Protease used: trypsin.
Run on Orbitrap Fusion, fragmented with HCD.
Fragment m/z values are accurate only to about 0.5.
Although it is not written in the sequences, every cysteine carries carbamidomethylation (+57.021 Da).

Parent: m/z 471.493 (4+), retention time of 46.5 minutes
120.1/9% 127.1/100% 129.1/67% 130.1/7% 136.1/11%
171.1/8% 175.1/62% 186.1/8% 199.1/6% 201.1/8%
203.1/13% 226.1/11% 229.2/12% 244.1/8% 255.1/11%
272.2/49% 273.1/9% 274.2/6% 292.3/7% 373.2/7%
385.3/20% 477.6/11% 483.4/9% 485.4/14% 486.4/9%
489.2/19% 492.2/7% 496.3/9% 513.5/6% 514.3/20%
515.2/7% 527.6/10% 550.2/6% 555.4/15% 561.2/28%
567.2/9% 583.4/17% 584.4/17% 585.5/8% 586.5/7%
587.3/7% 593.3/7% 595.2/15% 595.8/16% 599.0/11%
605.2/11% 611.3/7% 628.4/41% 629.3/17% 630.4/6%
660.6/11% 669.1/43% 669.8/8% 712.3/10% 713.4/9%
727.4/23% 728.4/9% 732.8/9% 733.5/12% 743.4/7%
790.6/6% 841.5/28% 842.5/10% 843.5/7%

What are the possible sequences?
  AMTDKFGYKNVNEIPR	99%

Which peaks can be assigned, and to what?
120.1	imm. F
136.1	imm. Y
175.1	y1 or a2
203.1	b2
255.1	y2-NH3
272.2	y2
385.3	y3
485.4	y8++
496.3	y4-H2O
514.3	y4
515.2	y4 isotope
611.3	y5-NH3
628.4	y5
629.3	y5 isotope
669.1	y11++
727.4	y6
728.4	y6 isotope
732.8	y12++
790.6	y13++
841.5	y7
842.5	y7 isotope

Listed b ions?
b2.